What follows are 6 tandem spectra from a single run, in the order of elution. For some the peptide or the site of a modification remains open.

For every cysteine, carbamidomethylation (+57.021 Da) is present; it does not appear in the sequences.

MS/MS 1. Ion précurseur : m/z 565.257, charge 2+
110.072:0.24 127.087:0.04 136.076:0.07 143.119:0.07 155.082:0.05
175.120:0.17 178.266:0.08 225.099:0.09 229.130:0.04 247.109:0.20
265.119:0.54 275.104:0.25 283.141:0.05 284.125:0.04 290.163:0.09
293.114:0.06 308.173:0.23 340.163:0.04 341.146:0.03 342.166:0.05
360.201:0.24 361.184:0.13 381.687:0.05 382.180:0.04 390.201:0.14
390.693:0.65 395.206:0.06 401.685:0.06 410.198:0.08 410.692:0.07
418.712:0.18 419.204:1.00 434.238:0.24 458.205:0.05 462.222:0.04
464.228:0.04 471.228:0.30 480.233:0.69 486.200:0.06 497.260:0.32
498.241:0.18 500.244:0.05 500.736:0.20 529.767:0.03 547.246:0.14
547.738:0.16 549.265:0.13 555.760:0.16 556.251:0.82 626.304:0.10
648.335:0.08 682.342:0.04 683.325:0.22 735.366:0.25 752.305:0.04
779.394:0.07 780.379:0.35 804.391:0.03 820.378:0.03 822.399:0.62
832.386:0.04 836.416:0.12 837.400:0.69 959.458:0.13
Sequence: EYGPGQ(deam)HGQR
Assignment confidence: fairly confident, 85%
Other candidates: EYGPGQHGQ(deam)R, doubtful, 15%
The peaks do not settle the modification site.
PTMs: deamidation on Q6; Bonds covered: 8 of 9; Taxon: Rhizobium etli; Measured neutral mass: 1128.499 Da; Order not fixed by the main ion series: G8-Q9
Fragment assignments, taking the likeliest candidate:
110.072:0.24[imm. H] 127.087:0.04[int. GP-28] 136.076:0.07[imm. Y] 143.119:0.07[?] 155.082:0.05[int. GP]
175.120:0.17[y1] 178.266:0.08[?] 225.099:0.09[?] 229.130:0.04[?] 247.109:0.20[?]
265.119:0.54[a2] 275.104:0.25[b2-18] 283.141:0.05[?] 284.125:0.04[int. PGQ(deam)] 290.163:0.09[?]
293.114:0.06[b2] 308.173:0.23[?] 340.163:0.04[?] 341.146:0.03[int. GPGQ(deam)] 342.166:0.05[y6(2+)]
360.201:0.24[y3] 361.184:0.13[?] 381.687:0.05[?] 382.180:0.04[y7-17(2+)] 390.201:0.14[?]
390.693:0.65[y7(2+)] 395.206:0.06[?] 401.685:0.06[?] 410.198:0.08[?] 410.692:0.07[y8-17(2+)]
418.712:0.18[?] 419.204:1.00[y8(2+)] 434.238:0.24[?] 458.205:0.05[?] 462.222:0.04[?]
464.228:0.04[?] 471.228:0.30[?] 480.233:0.69[y4-17] 486.200:0.06[b5-18] 497.260:0.32[y4]
498.241:0.18[?] 500.244:0.05[?] 500.736:0.20[y9(2+)] 529.767:0.03[?] 547.246:0.14[?]
547.738:0.16[?] 549.265:0.13[?] 555.760:0.16[?] 556.251:0.82[p-18(2+)] 626.304:0.10[y5]
648.335:0.08[?] 682.342:0.04[?] 683.325:0.22[y6] 735.366:0.25[?] 752.305:0.04[b7-18]
779.394:0.07[?] 780.379:0.35[y7] 804.391:0.03[?] 820.378:0.03[y8-17] 822.399:0.62[?]
832.386:0.04[?] 836.416:0.12[?] 837.400:0.69[y8] 959.458:0.13[?]

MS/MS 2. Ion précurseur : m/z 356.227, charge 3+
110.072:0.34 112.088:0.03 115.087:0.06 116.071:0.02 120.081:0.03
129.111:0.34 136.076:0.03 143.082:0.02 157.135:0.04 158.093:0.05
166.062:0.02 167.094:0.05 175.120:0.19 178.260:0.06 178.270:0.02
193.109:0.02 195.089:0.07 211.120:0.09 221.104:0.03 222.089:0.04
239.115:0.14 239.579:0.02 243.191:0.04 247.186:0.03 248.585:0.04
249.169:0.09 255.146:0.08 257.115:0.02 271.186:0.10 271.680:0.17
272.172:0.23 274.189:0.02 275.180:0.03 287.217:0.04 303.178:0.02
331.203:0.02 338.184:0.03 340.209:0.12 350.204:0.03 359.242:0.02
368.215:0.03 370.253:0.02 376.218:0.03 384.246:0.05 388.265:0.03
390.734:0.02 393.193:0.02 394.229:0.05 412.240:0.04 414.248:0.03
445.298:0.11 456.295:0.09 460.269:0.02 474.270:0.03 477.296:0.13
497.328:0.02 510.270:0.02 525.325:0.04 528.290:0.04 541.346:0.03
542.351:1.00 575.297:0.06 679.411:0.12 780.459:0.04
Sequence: RRLSPPALR picked at isotope +1
Assignment confidence: doubtful, 20%
Other candidates: LRLLDPALR, doubtful, 10%
More than one peptide fits the precursor and some of the fragments.
Measured neutral mass: 1065.659 Da (M+1 peak)
Fragment assignments, taking the likeliest candidate:
110.072:0.34[?] 112.088:0.03[imm. R-17] 115.087:0.06[?] 116.071:0.02[?] 120.081:0.03[?]
129.111:0.34[a1] 136.076:0.03[?] 143.082:0.02[?] 157.135:0.04[?] 158.093:0.05[y1-17]
166.062:0.02[?] 167.094:0.05[?] 175.120:0.19[y1] 178.260:0.06[?] 178.270:0.02[?]
193.109:0.02[?] 195.089:0.07[?] 211.120:0.09[?] 221.104:0.03[?] 222.089:0.04[?]
239.115:0.14[?] 239.579:0.02[?] 243.191:0.04[?] 247.186:0.03[?] 248.585:0.04[?]
249.169:0.09[?] 255.146:0.08[?] 257.115:0.02[?] 271.186:0.10[?] 271.680:0.17[?]
272.172:0.23[?] 274.189:0.02[?] 275.180:0.03[?] 287.217:0.04[?] 303.178:0.02[?]
331.203:0.02[?] 338.184:0.03[?] 340.209:0.12[?] 350.204:0.03[?] 359.242:0.02[y3]
368.215:0.03[?] 370.253:0.02[?] 376.218:0.03[?] 384.246:0.05[?] 388.265:0.03[?]
390.734:0.02[?] 393.193:0.02[?] 394.229:0.05[?] 412.240:0.04[?] 414.248:0.03[?]
445.298:0.11[?] 456.295:0.09[y4] 460.269:0.02[?] 474.270:0.03[?] 477.296:0.13[?]
497.328:0.02[?] 510.270:0.02[?] 525.325:0.04[?] 528.290:0.04[?] 541.346:0.03[?]
542.351:1.00[?] 575.297:0.06[?] 679.411:0.12[?] 780.459:0.04[?]

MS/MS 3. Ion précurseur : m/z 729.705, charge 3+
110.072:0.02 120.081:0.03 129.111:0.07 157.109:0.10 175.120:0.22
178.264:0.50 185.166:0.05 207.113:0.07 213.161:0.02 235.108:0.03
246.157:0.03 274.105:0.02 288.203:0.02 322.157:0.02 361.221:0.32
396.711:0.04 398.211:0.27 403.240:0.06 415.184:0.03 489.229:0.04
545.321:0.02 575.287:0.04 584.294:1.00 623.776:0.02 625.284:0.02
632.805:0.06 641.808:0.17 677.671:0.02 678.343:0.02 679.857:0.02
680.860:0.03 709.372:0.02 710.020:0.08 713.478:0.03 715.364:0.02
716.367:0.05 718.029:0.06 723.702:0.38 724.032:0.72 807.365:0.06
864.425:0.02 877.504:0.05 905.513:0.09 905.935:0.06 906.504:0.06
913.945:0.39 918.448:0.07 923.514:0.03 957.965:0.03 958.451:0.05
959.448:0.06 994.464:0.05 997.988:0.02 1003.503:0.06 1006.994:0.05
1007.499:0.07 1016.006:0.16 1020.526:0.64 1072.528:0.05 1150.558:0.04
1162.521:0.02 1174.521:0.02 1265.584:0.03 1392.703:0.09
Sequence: RPASHVSGLN(deam)GVTDRYDVSR
Assignment confidence: fairly confident, 90%
PTMs: deamidation on N10; Bonds covered: 7 of 19; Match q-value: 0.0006; Taxon: Rhizobium etli; Measured neutral mass: 2186.093 Da; Order not fixed by the main ion series: P2-G8, G11-D14, R15-D17, V18-S19
Fragment assignments:
110.072:0.02[imm. H] 120.081:0.03[?] 129.111:0.07[?] 157.109:0.10[y1-18] 175.120:0.22[y1]
178.264:0.50[?] 185.166:0.05[?] 207.113:0.07[?] 213.161:0.02[?] 235.108:0.03[?]
246.157:0.03[?] 274.105:0.02[?] 288.203:0.02[?] 322.157:0.02[?] 361.221:0.32[y3]
396.711:0.04[b8(2+)] 398.211:0.27[y6(2+)] 403.240:0.06[?] 415.184:0.03[?] 489.229:0.04[?]
545.321:0.02[?] 575.287:0.04[y10-18(2+)] 584.294:1.00[y10(2+)] 623.776:0.02[?] 625.284:0.02[?]
632.805:0.06[y11-18(2+)] 641.808:0.17[y11(2+)] 677.671:0.02[y19(3+)] 678.343:0.02[?] 679.857:0.02[?]
680.860:0.03[?] 709.372:0.02[?] 710.020:0.08[?] 713.478:0.03[?] 715.364:0.02[?]
716.367:0.05[?] 718.029:0.06[?] 723.702:0.38[p-18(3+)] 724.032:0.72[p-17(3+)] 807.365:0.06[?]
864.425:0.02[?] 877.504:0.05[?] 905.513:0.09[?] 905.935:0.06[?] 906.504:0.06[?]
913.945:0.39[b17(2+)] 918.448:0.07[?] 923.514:0.03[?] 957.965:0.03[?] 958.451:0.05[?]
959.448:0.06[?] 994.464:0.05[y8-17] 997.988:0.02[b19-18(2+)] 1003.503:0.06[b10-17] 1006.994:0.05[b19(2+)]
1007.499:0.07[y19-17(2+)] 1016.006:0.16[y19(2+)] 1020.526:0.64[b10] 1072.528:0.05[?] 1150.558:0.04[y10-17]
1162.521:0.02[?] 1174.521:0.02[?] 1265.584:0.03[y11-17] 1392.703:0.09[b14]

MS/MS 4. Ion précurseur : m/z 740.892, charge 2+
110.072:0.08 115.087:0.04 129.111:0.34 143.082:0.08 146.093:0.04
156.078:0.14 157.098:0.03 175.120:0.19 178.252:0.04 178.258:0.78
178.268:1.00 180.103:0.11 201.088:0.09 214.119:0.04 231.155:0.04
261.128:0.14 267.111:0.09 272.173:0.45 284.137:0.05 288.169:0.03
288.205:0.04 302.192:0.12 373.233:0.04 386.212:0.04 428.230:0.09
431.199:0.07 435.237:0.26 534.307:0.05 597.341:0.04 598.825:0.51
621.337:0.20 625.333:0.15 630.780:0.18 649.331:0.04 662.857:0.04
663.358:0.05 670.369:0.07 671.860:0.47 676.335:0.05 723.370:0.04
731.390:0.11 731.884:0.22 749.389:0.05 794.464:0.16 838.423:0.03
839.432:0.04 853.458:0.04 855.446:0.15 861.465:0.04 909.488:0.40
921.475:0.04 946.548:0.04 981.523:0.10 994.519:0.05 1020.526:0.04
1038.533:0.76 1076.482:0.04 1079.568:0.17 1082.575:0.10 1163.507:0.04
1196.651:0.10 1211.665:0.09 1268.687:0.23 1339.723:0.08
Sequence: RRGEAIGDLLDQH picked at isotope +1
Assignment confidence: doubtful, 25%
Measured neutral mass: 1479.769 Da (M+1 peak)
Fragment assignments:
110.072:0.08[imm. H] 115.087:0.04[?] 129.111:0.34[?] 143.082:0.08[?] 146.093:0.04[?]
156.078:0.14[y1] 157.098:0.03[?] 175.120:0.19[?] 178.252:0.04[?] 178.258:0.78[?]
178.268:1.00[?] 180.103:0.11[?] 201.088:0.09[?] 214.119:0.04[?] 231.155:0.04[?]
261.128:0.14[?] 267.111:0.09[y2-17] 272.173:0.45[?] 284.137:0.05[y2] 288.169:0.03[?]
288.205:0.04[?] 302.192:0.12[?] 373.233:0.04[?] 386.212:0.04[?] 428.230:0.09[b8(2+)]
431.199:0.07[?] 435.237:0.26[?] 534.307:0.05[?] 597.341:0.04[?] 598.825:0.51[b11(2+)]
621.337:0.20[?] 625.333:0.15[y5] 630.780:0.18[?] 649.331:0.04[?] 662.857:0.04[b12(2+)]
663.358:0.05[b12(2+) M+1] 670.369:0.07[?] 671.860:0.47[?] 676.335:0.05[?] 723.370:0.04[?]
731.390:0.11[p-18(2+)] 731.884:0.22[p-17(2+)] 749.389:0.05[?] 794.464:0.16[?] 838.423:0.03[b8-17]
839.432:0.04[b8-17 M+1] 853.458:0.04[?] 855.446:0.15[b8] 861.465:0.04[?] 909.488:0.40[?]
921.475:0.04[?] 946.548:0.04[?] 981.523:0.10[?] 994.519:0.05[?] 1020.526:0.04[?]
1038.533:0.76[?] 1076.482:0.04[?] 1079.568:0.17[?] 1082.575:0.10[?] 1163.507:0.04[?]
1196.651:0.10[b11] 1211.665:0.09[?] 1268.687:0.23[?] 1339.723:0.08[?]

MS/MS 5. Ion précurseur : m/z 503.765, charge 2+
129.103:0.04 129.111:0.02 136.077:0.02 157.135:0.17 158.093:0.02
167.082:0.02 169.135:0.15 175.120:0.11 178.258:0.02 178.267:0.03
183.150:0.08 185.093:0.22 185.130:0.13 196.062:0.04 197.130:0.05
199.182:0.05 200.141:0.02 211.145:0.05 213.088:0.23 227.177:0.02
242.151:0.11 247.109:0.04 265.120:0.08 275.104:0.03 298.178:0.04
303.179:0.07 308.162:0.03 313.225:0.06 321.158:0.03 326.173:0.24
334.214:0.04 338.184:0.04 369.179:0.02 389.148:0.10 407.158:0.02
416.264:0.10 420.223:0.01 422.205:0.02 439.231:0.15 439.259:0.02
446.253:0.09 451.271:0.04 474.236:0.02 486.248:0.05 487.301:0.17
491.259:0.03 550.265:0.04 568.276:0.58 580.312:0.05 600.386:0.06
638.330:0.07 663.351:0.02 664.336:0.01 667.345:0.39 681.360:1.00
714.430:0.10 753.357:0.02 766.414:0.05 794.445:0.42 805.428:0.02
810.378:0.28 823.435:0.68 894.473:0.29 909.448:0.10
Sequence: DPIIETYR
Assignment confidence: confident, 99%
PTMs: none; Bonds covered: 7 of 7; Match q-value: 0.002; Taxon: Rhizobium etli; Measured neutral mass: 1005.515 Da; Order not fixed by the main ion series: none
Fragment assignments:
129.103:0.04[?] 129.111:0.02[?] 136.077:0.02[imm. Y] 157.135:0.17[?] 158.093:0.02[y1-17]
167.082:0.02[?] 169.135:0.15[?] 175.120:0.11[y1] 178.258:0.02[?] 178.267:0.03[?]
183.150:0.08[int. PI-28] 185.093:0.22[a2] 185.130:0.13[?] 196.062:0.04[?] 197.130:0.05[?]
199.182:0.05[int. II-28] 200.141:0.02[?] 211.145:0.05[int. PI] 213.088:0.23[b2] 227.177:0.02[int. II]
242.151:0.11[?] 247.109:0.04[int. TY-18] 265.120:0.08[int. TY] 275.104:0.03[?] 298.178:0.04[a3]
303.179:0.07[?] 308.162:0.03[b3-18] 313.225:0.06[?] 321.158:0.03[y2-17] 326.173:0.24[b3]
334.214:0.04[?] 338.184:0.04[y2] 369.179:0.02[?] 389.148:0.10[?] 407.158:0.02[?]
416.264:0.10[?] 420.223:0.01[?] 422.205:0.02[y3-17] 439.231:0.15[y3] 439.259:0.02[b4]
446.253:0.09[y7(2+)] 451.271:0.04[?] 474.236:0.02[?] 486.248:0.05[?] 487.301:0.17[?]
491.259:0.03[?] 550.265:0.04[y4-18] 568.276:0.58[y4] 580.312:0.05[?] 600.386:0.06[?]
638.330:0.07[?] 663.351:0.02[y5-18] 664.336:0.01[y5-17] 667.345:0.39[?] 681.360:1.00[y5]
714.430:0.10[?] 753.357:0.02[?] 766.414:0.05[?] 794.445:0.42[y6] 805.428:0.02[?]
810.378:0.28[?] 823.435:0.68[?] 894.473:0.29[?] 909.448:0.10[?]

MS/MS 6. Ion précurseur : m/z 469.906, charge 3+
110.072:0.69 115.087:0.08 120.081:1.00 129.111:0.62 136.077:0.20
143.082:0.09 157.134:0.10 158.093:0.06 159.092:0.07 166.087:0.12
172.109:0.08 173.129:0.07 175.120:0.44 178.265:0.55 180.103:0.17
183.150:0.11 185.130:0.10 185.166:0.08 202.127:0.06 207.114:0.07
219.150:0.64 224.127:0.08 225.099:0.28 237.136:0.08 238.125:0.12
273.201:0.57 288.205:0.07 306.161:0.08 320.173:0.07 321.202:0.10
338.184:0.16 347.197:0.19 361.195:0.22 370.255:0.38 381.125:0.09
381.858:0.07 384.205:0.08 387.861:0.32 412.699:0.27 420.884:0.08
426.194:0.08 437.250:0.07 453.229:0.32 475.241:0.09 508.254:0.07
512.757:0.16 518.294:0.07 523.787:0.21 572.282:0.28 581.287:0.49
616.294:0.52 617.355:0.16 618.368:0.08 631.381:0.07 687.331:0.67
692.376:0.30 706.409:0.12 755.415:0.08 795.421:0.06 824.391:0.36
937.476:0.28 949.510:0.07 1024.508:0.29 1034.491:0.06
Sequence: FVHSLHAYFMR
Assignment confidence: confident, 99%
PTMs: none; Bonds covered: 10 of 10; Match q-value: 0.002; Taxon: Rhizobium etli; Measured neutral mass: 1406.696 Da; Order not fixed by the main ion series: none
Fragment assignments:
110.072:0.69[imm. H] 115.087:0.08[?] 120.081:1.00[imm. F] 129.111:0.62[?] 136.077:0.20[imm. Y]
143.082:0.09[?] 157.134:0.10[?] 158.093:0.06[y1-17] 159.092:0.07[?] 166.087:0.12[?]
172.109:0.08[?] 173.129:0.07[?] 175.120:0.44[y1] 178.265:0.55[?] 180.103:0.17[?]
183.150:0.11[?] 185.130:0.10[?] 185.166:0.08[?] 202.127:0.06[?] 207.114:0.07[?]
219.150:0.64[a2] 224.127:0.08[?] 225.099:0.28[int. HS] 237.136:0.08[int. VH] 238.125:0.12[?]
273.201:0.57[?] 288.205:0.07[?] 306.161:0.08[y2] 320.173:0.07[int. HSL-18] 321.202:0.10[?]
338.184:0.16[int. HSL] 347.197:0.19[?] 361.195:0.22[b6(2+)] 370.255:0.38[?] 381.125:0.09[?]
381.858:0.07[?] 384.205:0.08[b3] 387.861:0.32[y9(3+)] 412.699:0.27[y6(2+)] 420.884:0.08[y10(3+)]
426.194:0.08[?] 437.250:0.07[int. VHSL] 453.229:0.32[y3] 475.241:0.09[int. HSLH] 508.254:0.07[?]
512.757:0.16[y8(2+)] 518.294:0.07[?] 523.787:0.21[?] 572.282:0.28[y9-18(2+)] 581.287:0.49[y9(2+)]
616.294:0.52[y4] 617.355:0.16[?] 618.368:0.08[?] 631.381:0.07[?] 687.331:0.67[y5]
692.376:0.30[?] 706.409:0.12[?] 755.415:0.08[?] 795.421:0.06[?] 824.391:0.36[y6]
937.476:0.28[y7] 949.510:0.07[?] 1024.508:0.29[y8] 1034.491:0.06[?]

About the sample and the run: organism=Rhizobium etli CFN 42. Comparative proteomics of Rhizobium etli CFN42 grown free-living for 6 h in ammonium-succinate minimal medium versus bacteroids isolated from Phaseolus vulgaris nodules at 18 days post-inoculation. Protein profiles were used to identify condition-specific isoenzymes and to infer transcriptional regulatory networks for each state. The sample: strain: CFN42; material: bacteroids from root nodules; setting: symbiosis with Phaseolus vulgaris; time: 18 days post-inoculation. Proteolysis was carried out with trypsin. Run on LTQ, fragmented with HCD.